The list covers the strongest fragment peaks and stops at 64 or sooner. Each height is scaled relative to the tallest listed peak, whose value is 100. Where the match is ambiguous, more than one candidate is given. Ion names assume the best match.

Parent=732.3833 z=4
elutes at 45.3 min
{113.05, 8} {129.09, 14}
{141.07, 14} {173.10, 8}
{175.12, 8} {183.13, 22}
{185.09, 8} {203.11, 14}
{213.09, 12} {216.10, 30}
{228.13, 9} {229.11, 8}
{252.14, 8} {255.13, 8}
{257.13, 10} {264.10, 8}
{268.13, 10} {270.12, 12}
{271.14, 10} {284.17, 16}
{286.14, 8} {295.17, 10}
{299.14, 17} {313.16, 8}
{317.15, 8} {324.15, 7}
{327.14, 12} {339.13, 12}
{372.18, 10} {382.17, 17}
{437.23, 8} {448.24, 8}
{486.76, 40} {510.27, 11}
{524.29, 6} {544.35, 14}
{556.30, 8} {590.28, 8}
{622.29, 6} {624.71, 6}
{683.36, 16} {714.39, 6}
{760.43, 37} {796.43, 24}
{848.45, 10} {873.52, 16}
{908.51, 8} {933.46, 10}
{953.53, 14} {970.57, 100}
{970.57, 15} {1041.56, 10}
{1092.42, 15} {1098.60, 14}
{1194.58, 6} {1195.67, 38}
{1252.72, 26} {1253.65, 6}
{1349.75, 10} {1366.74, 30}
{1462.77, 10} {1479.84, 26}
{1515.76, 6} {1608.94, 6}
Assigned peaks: 175.12 -> y1 | 544.35 -> y4 | 760.43 -> y6 | 873.52 -> y7 | 970.57 -> y8 | 1195.67 -> y11 | 1252.72 -> y12 | 1366.74 -> y13 | 1479.84 -> y14 | 216.10 -> b2 | 317.15 -> b3 | 953.53 -> y8-NH3
Sequence: TNTTVTEPDGTTTKLNGPGAPLSEQKLR
Conf.: fairly confident
Modified residues: none; Chemical formula: C123H208N36O46; Matched intensity: 28%; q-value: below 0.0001; Protein match: Fructose-1-phosphate kinase and related fructose-6-phosphate kinase (PfkB) (Cgl1935, Q8NP81); Taxon: Corynebacterium glutamicum; Precursor neutral mass: 2925.504 Da

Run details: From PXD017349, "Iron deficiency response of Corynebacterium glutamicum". Sample origin: Corynebacterium glutamicum ATCC 13032. The peptides come from proteins digested with trypsin. Spectra were acquired on TripleTOF 6600.